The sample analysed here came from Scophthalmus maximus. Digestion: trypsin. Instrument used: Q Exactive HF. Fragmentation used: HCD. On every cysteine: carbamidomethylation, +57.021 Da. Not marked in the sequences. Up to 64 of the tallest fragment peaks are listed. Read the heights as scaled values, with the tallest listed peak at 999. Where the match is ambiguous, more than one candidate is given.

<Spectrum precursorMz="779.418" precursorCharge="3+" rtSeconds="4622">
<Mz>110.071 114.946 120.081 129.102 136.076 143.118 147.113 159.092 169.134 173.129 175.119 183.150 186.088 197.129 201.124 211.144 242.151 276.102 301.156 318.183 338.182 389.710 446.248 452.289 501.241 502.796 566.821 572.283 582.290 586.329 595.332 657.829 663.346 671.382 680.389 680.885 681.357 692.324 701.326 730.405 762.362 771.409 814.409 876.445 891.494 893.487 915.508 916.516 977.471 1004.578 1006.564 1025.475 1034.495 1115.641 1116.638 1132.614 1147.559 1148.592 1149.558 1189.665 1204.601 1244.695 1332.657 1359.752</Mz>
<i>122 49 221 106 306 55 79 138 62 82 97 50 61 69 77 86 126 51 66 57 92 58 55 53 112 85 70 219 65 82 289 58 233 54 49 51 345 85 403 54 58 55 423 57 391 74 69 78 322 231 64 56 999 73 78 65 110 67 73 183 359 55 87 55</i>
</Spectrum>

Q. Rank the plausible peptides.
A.
1. LETHTVPLLQGLGYLEAYYR (confidence 99%)

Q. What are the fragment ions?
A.
175.119 y1
338.182 y2
501.241 y3
572.283 y4
701.326 y5
814.409 y6
977.471 y7
1034.495 y8
1204.601 y10
1332.657 y11
582.290 b5
681.357 b6
389.710 b7²⁺
891.494 b8
446.248 b8²⁺
1004.578 b9
502.796 b9²⁺
566.821 b10²⁺
1189.665 b11
595.332 b11²⁺
1359.752 b13
680.389 b13²⁺
657.829 y11-H2O²⁺
771.409 y13-NH3²⁺
663.346 b6-H2O
586.329 b11-H2O²⁺
671.382 b13-H2O²⁺
169.134 internal VP-CO
173.129 internal TV-CO
183.150 internal PL-CO
186.088 internal QG
197.129 internal VP
201.124 internal TV
211.144 internal PL
242.151 internal LQ
452.289 internal PLLQ
110.071 H immonium
136.076 Y immonium
680.885 b13²⁺ 13C